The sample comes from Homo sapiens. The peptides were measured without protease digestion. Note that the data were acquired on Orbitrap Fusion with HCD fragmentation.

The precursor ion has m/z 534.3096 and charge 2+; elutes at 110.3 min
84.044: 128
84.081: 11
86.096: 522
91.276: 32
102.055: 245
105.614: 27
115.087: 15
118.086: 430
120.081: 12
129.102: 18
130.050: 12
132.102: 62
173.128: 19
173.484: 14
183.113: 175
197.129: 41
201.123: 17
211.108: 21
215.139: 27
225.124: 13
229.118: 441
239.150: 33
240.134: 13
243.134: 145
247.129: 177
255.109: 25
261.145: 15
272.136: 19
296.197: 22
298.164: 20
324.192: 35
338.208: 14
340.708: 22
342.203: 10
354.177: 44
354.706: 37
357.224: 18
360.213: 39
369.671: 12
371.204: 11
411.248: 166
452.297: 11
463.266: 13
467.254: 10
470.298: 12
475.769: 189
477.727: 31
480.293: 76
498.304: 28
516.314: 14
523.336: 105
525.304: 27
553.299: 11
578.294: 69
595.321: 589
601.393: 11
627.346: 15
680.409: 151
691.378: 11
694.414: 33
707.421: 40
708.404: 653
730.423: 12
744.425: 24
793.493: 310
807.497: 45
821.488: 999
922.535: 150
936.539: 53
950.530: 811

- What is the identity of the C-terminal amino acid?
  Valine (V).

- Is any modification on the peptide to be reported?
  Yes, specifically cyclisation to pyroglutamate on the N-terminus.

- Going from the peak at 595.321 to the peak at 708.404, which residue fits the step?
  That is a gap of 113.083, so it matches leucine or isoleucine (L/I) (residue mass 113.084).

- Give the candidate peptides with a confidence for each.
  [-17.0265]-QLVRDLLEV
Probability correct: 99%
Runners-up: -

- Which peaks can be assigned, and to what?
  a1 = 84.044, Imm-L/I = 86.096, Imm-E = 102.055, y1 = 118.086, a2 = 197.129, int(LE-CO) = 215.139, b2 = 225.124, y2-H2O = 229.118, int(LE) = 243.134, y2 = 247.129, int(RD) = 272.136, a3 = 296.197, b5^2 = 298.164, b3 = 324.192, y3-H2O = 342.203, b6^2 = 354.706, y3 = 360.213, int(VRD) = 371.204, b7^2 = 411.248, a4 = 452.297, b4-NH3 = 463.266, b8-NH3^2 = 467.254, b8^2 = 475.769, b4 = 480.293, int(RDLL) = 498.304, prec-H2O^2 = 525.304, b5-NH3 = 578.294, b5 = 595.321, a6 = 680.409, b6-NH3 = 691.378, b6 = 708.404, y6 = 744.425, a7 = 793.493, b7 = 821.488, a8 = 922.535, b8 = 950.530

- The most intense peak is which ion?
  Peak at m/z 821.488, assigned b7: the first 7 residues (QLVRDLL), charge 1+.

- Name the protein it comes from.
  Nuclear factor NF-kappa-B p105 subunit (NFKB1, P19838), residues 557 to 565.